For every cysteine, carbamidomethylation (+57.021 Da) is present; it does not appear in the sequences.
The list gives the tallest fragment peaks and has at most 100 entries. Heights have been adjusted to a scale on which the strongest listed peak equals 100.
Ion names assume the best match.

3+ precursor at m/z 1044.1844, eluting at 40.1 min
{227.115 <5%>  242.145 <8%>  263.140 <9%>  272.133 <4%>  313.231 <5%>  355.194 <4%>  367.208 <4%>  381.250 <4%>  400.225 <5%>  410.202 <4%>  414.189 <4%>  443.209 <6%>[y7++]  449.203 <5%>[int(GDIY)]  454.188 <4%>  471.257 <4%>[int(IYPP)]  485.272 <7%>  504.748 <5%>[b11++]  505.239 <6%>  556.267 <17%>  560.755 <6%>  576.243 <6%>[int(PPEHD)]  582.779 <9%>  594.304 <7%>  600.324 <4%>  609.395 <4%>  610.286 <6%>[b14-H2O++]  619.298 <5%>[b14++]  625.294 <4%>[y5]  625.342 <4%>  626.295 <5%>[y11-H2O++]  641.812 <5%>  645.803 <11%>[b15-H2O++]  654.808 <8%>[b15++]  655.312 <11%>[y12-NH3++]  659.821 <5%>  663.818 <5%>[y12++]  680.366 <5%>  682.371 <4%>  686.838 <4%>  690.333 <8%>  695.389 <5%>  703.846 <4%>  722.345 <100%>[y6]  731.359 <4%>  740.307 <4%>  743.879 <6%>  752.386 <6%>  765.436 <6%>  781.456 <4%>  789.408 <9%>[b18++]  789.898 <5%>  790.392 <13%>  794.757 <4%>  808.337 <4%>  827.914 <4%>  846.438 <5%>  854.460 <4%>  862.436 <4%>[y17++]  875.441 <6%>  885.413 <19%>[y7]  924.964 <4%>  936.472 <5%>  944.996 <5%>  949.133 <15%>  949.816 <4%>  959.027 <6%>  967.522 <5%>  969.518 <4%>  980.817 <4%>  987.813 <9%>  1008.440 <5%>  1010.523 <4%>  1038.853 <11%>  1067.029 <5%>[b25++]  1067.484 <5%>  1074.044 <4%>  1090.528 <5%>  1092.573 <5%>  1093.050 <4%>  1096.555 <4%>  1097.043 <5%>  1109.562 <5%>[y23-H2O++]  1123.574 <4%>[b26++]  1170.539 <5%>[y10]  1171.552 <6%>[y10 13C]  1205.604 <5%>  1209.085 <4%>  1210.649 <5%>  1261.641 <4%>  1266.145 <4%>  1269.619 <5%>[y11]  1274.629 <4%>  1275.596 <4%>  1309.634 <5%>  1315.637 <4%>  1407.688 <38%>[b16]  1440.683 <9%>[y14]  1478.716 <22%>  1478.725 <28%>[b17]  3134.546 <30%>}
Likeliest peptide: GIDGAAHEGSLATGAVAVLGGGVGDIYPPEHDK - 90%
Precursor error: -1.7 ppm | Bonds covered: 14 of 32 | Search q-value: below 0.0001 | From protein: DNA recombination-mediator protein A, SMF family (dprA, A0A0H3C9B5) | Protein's organism: Caulobacter vibrioides | Measured neutral mass: 3129.531 Da | Residues the ladder does not order: G1-L11, A12-G14, G24-D25, P29-K33

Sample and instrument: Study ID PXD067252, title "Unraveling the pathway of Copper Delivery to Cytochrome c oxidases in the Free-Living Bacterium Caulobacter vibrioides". The sample material stems from Caulobacter vibrioides NA1000. The sample: strain: NA1000; material: whole cells. Proteolysis: trypsin. Mass spectrometer: timsTOF Pro.